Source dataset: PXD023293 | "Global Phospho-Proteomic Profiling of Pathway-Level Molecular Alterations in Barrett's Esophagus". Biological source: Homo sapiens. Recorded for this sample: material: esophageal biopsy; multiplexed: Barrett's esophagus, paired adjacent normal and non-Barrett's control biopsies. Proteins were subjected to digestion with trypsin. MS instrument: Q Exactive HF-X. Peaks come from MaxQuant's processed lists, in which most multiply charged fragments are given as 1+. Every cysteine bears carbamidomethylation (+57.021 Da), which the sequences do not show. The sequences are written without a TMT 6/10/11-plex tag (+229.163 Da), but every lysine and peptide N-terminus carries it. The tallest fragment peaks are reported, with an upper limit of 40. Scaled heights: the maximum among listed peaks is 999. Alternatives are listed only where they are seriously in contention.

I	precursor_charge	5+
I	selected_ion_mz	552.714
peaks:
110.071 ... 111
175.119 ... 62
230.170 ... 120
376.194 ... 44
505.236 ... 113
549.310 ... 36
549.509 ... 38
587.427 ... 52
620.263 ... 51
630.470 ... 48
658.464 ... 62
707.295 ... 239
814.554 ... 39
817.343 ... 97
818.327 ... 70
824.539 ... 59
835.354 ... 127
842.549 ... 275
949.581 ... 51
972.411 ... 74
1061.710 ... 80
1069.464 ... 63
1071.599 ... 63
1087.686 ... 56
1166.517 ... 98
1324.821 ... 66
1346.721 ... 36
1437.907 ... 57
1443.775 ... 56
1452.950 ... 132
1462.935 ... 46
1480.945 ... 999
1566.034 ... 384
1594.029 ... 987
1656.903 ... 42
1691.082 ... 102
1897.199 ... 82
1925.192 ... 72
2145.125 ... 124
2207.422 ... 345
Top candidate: KAPSPPSKIPPHQSDENSR
Certainty: 0.99
Mods: only the fixed ones
Molecular formula: C112[13C]12H202N31[15N]3O36
Cleavages seen: 13 of 18
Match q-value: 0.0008
Protein: Cordon-bleu protein-like 1 (COBLL1, Q53SF7)
Protein positions: 363-381
Residues the ladder does not order: P3-S4, P5-K8, N17-S18
Peak assignments: 1480.95 b8 | 1594.03 b9 | 1566.03 a9 | 842.55 b4 | 707.30 y6 | 1452.95 a8 | 835.35 y7 | 230.17 intact tag | 505.24 y4 | 110.07 immonium H | 1691.08 b10 | 1166.52 y10 | 817.34 y7-H2O | 1897.20 a12 | 972.41 y8 | 1925.19 b12 | 818.33 y7-NH3 | 1069.46 y9 | 658.46 b2 | 175.12 y1 | 824.54 b4-H2O | 587.43 b1 | 620.26 y5 | 630.47 a2 | 1462.94 b8-H2O | 376.19 y3 | 814.55 a4 | 549.51 prec-NH3^5+i | 549.31 prec-NH3^5